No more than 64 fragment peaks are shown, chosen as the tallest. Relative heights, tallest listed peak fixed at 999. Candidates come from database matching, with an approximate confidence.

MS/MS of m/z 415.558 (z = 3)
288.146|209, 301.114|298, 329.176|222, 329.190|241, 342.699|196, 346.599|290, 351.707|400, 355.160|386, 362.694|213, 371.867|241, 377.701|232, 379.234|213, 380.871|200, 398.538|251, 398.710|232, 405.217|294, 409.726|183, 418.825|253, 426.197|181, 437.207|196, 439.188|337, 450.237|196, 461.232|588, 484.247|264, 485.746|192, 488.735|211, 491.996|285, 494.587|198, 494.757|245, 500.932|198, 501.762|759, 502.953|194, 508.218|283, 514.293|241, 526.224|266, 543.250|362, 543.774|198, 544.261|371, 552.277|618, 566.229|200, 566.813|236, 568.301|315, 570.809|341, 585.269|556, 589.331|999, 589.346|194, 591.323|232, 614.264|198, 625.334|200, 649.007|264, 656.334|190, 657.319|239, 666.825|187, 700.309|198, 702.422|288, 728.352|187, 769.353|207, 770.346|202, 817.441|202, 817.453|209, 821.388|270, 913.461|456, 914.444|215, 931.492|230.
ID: NKANDLKDQAK - confident
Mods: none; Elemental formula: C51H89N17O19; Explained intensity: 33%; Backbone bonds with an ion: 7 of 10; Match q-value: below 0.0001; Protein match: YtxH domain-containing protein (D1631_10565, A0A3M7TJH8); Location: 43-53; Precursor neutral mass: 1243.652 Da; Order taken from the database: N1-K2, Q9-K11
Peaks accounted for: 461.232 y4+, 589.331 y5+ +K, 702.422 y6+ +L, 351.707 y6++, 817.441 y7+ +D, 931.492 y8+ +N, 501.762 y9++ +A, 543.250 b5+, 656.334 b6+ +L, 450.237 b8++ +KD, 329.176 y3-NH3+, 342.699 y6-H2O++, 913.461 y8-H2O+, 914.444 y8-NH3+, 526.224 b5-NH3+, 301.114 internal AND

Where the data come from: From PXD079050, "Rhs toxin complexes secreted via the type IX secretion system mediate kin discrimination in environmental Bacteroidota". Material from Chryseobacterium nematophagum was analysed. Experimental condition: material: culture supernatant (secreted proteins); time: overnight culture; extract: TCA precipitation. Digestion enzyme: trypsin. Run on timsTOF HT.